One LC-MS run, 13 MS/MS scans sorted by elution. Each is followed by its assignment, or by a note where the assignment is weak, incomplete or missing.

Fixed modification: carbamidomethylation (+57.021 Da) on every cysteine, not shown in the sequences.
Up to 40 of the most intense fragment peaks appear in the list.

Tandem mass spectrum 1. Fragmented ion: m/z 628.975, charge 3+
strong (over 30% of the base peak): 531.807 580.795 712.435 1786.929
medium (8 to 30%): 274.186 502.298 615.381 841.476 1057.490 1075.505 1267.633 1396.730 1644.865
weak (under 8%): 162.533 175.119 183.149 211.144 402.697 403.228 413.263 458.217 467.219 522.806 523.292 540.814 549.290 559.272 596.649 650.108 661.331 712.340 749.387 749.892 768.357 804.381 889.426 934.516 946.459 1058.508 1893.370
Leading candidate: AAFTKDDS[Phospho]KEPIVEVR (confidence 75%); alternatively AAFT[Phospho]KDDSKEPIVEVR (confidence 25%)
From protein: Neural cell adhesion molecule 1-like isoform X1 (LOC113038587, A0A6P6IZU5)
Protein positions: 807-822
What each peak is, taking the likeliest candidate:
y(6): 712.435
b(10)-H3PO4: 1075.505
y(4): 502.298
y(14)-H3PO4: 1644.865
y(5): 615.381
y(2): 274.186
y(12)-H3PO4: 1396.730
y(7): 841.476
int PI-CO: 183.149
y(3): 403.228
y(1): 175.119
int PI: 211.144
b(9)-H3PO4: 946.459

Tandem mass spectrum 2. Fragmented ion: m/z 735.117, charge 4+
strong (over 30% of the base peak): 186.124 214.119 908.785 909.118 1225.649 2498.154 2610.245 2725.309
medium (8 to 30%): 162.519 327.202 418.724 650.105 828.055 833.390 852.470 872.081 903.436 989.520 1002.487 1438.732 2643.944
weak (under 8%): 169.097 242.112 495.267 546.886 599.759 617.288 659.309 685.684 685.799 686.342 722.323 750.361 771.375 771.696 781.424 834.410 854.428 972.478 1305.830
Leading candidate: NVIIWGNHSSTQYPDVHHAIVNNHGK (confidence 90%)
Theoretical neutral mass: 2936.4430 Da
From protein: Malate dehydrogenase (LOC113046895, A0A6P6JXP0)
Protein positions: 197-222
Residues whose order the peaks leave open: N1-V2, G6-H8, S9-D15, V16-H17, I20-K26
What each peak is:
y(22): 2498.154
a(2): 186.124
y(24)+++ isotope: 909.118
y(11): 1225.649
b(2): 214.119
y(24)+++: 908.785
b(3): 327.202
y(9): 989.520
y(8): 852.470
y(22)+++: 833.390
y(18)++: 1002.487
y(7): 781.424
y(9)++: 495.267
y(21)+++: 771.375

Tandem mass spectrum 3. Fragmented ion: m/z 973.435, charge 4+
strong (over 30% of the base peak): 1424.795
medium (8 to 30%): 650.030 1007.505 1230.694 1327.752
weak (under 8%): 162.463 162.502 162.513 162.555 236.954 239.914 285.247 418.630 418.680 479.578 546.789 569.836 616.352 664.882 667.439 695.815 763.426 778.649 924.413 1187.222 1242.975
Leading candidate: S[Phospho]PEPSSPVKAVDDDEDEDDEETPPPVVAPRPEHTK (confidence 25%); alternatively SPEPSS[Phospho]PVKAVDDDEDEDDEETPPPVVAPRPEHTK (confidence 25%); alternatively SPEPS[Phospho]SPVKAVDDDEDEDDEETPPPVVAPRPEHTK (confidence 5%); alternatively something else (confidence 45%)
What each peak is, taking the likeliest candidate:
y(13): 1424.795
y(12): 1327.752
y(18)++: 1007.505
y(11): 1230.694
y(14)++: 763.426

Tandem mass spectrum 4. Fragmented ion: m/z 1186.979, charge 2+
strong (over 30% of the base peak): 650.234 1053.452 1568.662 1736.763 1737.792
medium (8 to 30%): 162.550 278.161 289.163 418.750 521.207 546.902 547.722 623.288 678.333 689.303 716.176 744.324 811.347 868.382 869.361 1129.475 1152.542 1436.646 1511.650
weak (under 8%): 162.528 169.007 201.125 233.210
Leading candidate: GGGGGPSS[Phospho]PAGGGGGMVGGAGGMGGGYGGR (confidence 70%); alternatively GGGGGPS[Phospho]SPAGGGGGMVGGAGGMGGGYGGR (confidence 20%)
From protein: Liprin-alpha-3-like (LOC113047025, A0A6P6JVZ0)
Protein positions: 15-44
What each peak is, taking the likeliest candidate:
y(13): 1053.452
y(20): 1568.662
y(22): 1736.763
y(19): 1511.650
y(14): 1152.542
y(10): 868.382
y(7): 623.288
y(9): 811.347
y(3): 289.163

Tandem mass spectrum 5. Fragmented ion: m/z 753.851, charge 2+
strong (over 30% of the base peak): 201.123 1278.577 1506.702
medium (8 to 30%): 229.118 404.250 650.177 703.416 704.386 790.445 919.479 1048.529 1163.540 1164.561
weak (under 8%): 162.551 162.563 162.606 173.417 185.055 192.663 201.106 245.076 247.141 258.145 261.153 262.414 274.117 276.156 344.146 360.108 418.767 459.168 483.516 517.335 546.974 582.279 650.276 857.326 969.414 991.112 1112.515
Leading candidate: DLDDEESWIKEK (confidence 99%)
Theoretical neutral mass: 1505.6886 Da
Residues whose order the peaks leave open: D1-L2, E11-K12
What each peak is:
precursor: 1506.702
a(2): 201.123
y(10): 1278.577
y(7): 919.479
y(3): 404.250
y(6): 790.445
b(2): 229.118
y(9): 1163.540
y(5): 703.416
y(8): 1048.529
y(4): 517.335
b(3): 344.146
y(2)-H2O: 258.145
y(2): 276.156
b(4): 459.168
y(9)++: 582.279
int DE: 245.076
int SW: 274.117

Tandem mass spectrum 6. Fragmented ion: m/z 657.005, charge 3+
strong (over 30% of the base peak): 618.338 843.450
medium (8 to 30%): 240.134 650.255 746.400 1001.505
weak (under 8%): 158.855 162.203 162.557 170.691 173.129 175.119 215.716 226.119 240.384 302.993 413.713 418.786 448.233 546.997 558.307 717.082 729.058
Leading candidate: DKKLS[Phospho]PITYPQGLAMAR (confidence 75%); alternatively DKKLSPIT[Phospho]YPQGLAMAR (confidence 10%)
What each peak is, taking the likeliest candidate:
y(8): 843.450
y(6): 618.338
y(7): 746.400
b(2)-H2O: 226.119
y(4): 448.233
y(1): 175.119
y(8)-NH3++: 413.713

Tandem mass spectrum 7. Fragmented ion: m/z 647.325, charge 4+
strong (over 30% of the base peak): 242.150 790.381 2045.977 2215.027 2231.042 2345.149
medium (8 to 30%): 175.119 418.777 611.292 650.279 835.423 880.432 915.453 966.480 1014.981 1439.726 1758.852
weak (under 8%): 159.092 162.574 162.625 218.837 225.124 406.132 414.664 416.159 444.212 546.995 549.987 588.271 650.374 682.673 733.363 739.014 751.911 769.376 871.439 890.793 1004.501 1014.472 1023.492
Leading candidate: LQIWDTAGQERFHTITTSYYR (confidence 90%)
Theoretical neutral mass: 2585.2663 Da
Residues whose order the peaks leave open: L1-Q2, I3-W4, D5-T6, G8-H13, T14-I15, S18-Y20
What each peak is:
y(17): 2045.977
y(18)-NH3: 2215.027
y(19): 2345.149
b(2): 242.150
y(6): 790.381
y(14): 1758.852
y(17)-NH3++: 1014.981
y(1): 175.119
y(15)++: 915.453
b(2)-NH3: 225.124
imm W: 159.092
y(8): 1004.501
y(17)-H2O++: 1014.472
y(4): 588.271
y(17)++: 1023.492
y(17)+++: 682.673

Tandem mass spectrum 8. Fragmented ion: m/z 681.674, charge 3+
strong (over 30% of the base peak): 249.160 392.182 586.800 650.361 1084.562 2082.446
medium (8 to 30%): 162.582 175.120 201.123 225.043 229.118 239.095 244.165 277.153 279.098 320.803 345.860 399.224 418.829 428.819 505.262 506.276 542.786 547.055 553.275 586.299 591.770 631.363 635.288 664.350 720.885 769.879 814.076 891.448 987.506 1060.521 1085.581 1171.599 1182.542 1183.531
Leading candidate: LYDILGVSPS[Phospho]ASENELKK (confidence 65%); alternatively LYDLLGVSPSAS[Phospho]ENELKK (confidence 20%); alternatively LYDLLGVSPS[Phospho]ASENELKK (confidence 10%)
What each peak is, taking the likeliest candidate:
b(3): 392.182
a(2): 249.160
y(10)-H3PO4: 1084.562
y(11)-H3PO4: 1171.599
y(13)-H3PO4++: 664.350
y(11)-H3PO4++: 586.299
y(10)++: 591.770
int DI-CO: 201.123
y(14)++: 769.879
y(10)-H3PO4++: 542.786
int DILG: 399.224
b(2): 277.153
y(10): 1182.542
y(14)-H3PO4++: 720.885
y(9)-H3PO4: 987.506
y(11)++: 635.288
b(4): 505.262
int YD: 279.098
int DI: 229.118

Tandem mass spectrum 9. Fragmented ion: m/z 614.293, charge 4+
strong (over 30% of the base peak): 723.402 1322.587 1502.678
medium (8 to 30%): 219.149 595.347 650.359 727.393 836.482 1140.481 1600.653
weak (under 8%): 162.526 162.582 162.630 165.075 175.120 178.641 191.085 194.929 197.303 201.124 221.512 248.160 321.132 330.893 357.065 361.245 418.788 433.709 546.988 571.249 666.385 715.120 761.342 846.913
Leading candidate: FVQDHFDHNIS[Phospho]PTIGASFLTK (confidence 85%); alternatively something else (confidence 15%)
Theoretical neutral mass: 2453.1417 Da
Residues whose order the peaks leave open: F1-N9, I10-T13, S17-F18, T20-K21
What each peak is:
y(7): 723.402
b(11)-H3PO4: 1322.587
b(13)-H2O: 1600.653
y(8): 836.482
a(2): 219.149
b(9): 1140.481
y(5): 595.347
y(6): 666.385
y(3): 361.245
y(2): 248.160

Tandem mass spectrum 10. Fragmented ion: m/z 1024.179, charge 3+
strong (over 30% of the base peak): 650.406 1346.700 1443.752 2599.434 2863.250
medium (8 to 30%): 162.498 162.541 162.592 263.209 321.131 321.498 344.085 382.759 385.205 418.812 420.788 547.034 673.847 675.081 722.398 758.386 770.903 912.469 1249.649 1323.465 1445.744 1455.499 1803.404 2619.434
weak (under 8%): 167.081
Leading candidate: VKEVPNELEDLPS[Phospho]PPPPPSPLPTSSPNR (confidence 60%); alternatively something else (confidence 40%)
What each peak is:
y(14): 1443.752
y(13): 1346.700
y(15)++: 770.903
y(12): 1249.649
y(13)++: 673.847
y(7): 758.386

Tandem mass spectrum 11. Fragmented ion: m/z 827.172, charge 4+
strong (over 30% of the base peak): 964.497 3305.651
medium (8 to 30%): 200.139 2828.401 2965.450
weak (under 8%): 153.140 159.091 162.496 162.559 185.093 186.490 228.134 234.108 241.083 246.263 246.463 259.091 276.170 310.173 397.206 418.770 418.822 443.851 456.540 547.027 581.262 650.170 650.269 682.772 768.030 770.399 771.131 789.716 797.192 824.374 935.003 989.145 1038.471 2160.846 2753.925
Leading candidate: NIIHGSDSVDSANKEISLWFKPEELVSYK (confidence 90%)
Theoretical neutral mass: 3304.6616 Da
From protein: Nucleoside diphosphate kinase (LOC113068434, A0A6P6MKJ0)
Protein positions: 116-144
Residues whose order the peaks leave open: N1-I2, G5-S8, V9-D10, S11-K21, P22-V26, Y28-K29
What each peak is:
precursor: 3305.651
y(8): 964.497
y(25): 2828.401
y(26): 2965.450
a(2): 200.139
b(2): 228.134
imm W: 159.091
b(8): 824.374
b(10): 1038.471
y(26)+++: 989.145
y(3): 397.206
y(2): 310.173

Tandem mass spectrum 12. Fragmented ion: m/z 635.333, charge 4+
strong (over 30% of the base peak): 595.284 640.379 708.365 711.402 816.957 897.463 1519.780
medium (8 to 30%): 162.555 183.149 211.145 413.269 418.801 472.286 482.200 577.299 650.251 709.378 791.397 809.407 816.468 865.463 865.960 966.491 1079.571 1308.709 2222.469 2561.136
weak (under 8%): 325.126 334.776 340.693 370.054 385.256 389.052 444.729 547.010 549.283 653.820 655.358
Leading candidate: TGHADLLTPLLTKLS[Phospho]PCPASPLR (confidence 99%)
Theoretical neutral mass: 2537.3077 Da
From protein: WD repeat-containing protein 47b (wdr47b, A0A6P6J1D3)
Protein positions: 278-300
Residues whose order the peaks leave open: T1-D5, P9-L10, L11-S15, P16-C17, P18-A19, P21-R23
What each peak is:
y(6): 640.379
b(7): 708.365
y(13): 1519.780
b(6): 595.284
y(8): 897.463
y(13)-H3PO4++: 711.402
b(8): 809.407
y(15)-H3PO4++: 816.468
int PL-CO: 183.149
int PL: 211.145
y(12)-H3PO4: 1308.709
y(10)-H3PO4: 1079.571
y(9)-H3PO4: 966.491
y(4): 472.286
y(15)+++: 577.299
b(8)-H2O: 791.397
y(15)++: 865.463
b(5): 482.200
b(9)-H2O++: 444.729
y(3): 385.256

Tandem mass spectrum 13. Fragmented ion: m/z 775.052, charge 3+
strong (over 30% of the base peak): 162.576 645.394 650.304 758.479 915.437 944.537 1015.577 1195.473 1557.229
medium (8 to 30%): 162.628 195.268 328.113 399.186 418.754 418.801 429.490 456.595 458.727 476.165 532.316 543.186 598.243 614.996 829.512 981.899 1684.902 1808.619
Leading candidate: VLNTGS[Phospho]DVEEALADALINSALK (confidence 55%); alternatively VLNT[Phospho]GSDVEEALADALINSALK (confidence 35%)
From protein: CLIP-associating protein 2-like isoform X2 (LOC113062095, A0A6P6LSF7)
Protein positions: 840-861
What each peak is, taking the likeliest candidate:
y(6): 645.394
y(9): 944.537
y(7): 758.479
y(10): 1015.577
b(11): 1195.473
y(8): 829.512
y(5): 532.316

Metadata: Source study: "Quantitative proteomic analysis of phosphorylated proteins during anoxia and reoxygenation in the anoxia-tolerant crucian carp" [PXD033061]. The sample is from Carassius carassius. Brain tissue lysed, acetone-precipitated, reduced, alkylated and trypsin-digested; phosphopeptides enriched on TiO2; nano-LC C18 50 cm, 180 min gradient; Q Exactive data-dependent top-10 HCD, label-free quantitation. The sample: material: brain; extract: phosphopeptides (TiO2 enrichment). The proteins underwent trypsin digestion. Measured on Q Exactive.